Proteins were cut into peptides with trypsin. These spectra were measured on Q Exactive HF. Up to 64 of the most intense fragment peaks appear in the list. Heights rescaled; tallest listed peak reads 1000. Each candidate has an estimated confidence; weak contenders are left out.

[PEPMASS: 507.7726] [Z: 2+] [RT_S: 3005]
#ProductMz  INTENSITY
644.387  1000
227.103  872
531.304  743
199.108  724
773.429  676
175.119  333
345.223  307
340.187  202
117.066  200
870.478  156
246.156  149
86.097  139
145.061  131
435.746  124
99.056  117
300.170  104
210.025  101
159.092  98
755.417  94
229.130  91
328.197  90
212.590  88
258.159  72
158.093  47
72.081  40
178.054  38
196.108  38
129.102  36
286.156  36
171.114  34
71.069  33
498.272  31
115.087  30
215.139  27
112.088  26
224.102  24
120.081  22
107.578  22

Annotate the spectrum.
mz,ion
175.119,y1
246.156,y2
345.223,y3
531.304,y4
644.387,y5
773.429,y6
870.478,y7
435.746,y7^2+
145.061,b2
158.093,y1-NH3
229.130,y2-NH3
328.197,y3-NH3
755.417,y6-H2O
224.102,b3-H2O
117.066,a2
171.114,internal-VA
199.108,internal-PE-CO
227.103,internal-PE
258.159,internal-WV-CO
286.156,internal-WV
300.170,internal-LW
340.187,internal-PEL
72.081,immonium V
86.097,immonium L/I
112.088,immonium R-NH3
159.092,immonium W

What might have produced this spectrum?
- GSPELWVAR	99%